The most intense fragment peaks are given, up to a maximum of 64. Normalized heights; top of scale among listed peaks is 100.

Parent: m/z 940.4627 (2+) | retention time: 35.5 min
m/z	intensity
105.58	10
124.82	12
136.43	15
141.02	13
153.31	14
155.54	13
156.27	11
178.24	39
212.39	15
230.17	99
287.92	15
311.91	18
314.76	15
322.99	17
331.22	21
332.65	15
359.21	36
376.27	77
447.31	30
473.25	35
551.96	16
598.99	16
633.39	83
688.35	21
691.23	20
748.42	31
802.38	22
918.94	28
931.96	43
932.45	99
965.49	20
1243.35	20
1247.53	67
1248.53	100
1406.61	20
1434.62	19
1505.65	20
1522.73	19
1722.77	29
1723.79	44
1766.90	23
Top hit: [TMT6plex]-ENTGGNNSEDWAK[TMT6plex] (firm)
Modifications: a TMT 6/10/11-plex tag on the N-terminus and a TMT 6/10/11-plex tag on K13
Molecular formula: C73[13C]8H124N20[15N]2O29
Calculated mass: 1878.9114 Da
Precursor error: -0.3 ppm
Backbone bonds with an ion: 8 of 12
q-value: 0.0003
From protein: Serotransferrin (TF, A0ABI7XZV6)
Location: 569-581
Measured neutral mass: 1878.911 Da
Stretches of unproven order: T3-G5, N7-E9
What each peak is:
1248.53 → b10 13C
230.17 → cleaved tag
633.39 → y3
376.27 → y1
1247.53 → b10
359.21 → b1
473.25 → b2
748.42 → y4
447.31 → y2
802.38 → b6
331.22 → a1
688.35 → b5

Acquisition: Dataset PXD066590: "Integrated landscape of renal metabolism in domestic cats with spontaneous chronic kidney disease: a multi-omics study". The sample was sourced from Felis catus. Proteolysis was carried out with trypsin. Instrument used: Orbitrap Fusion Lumos.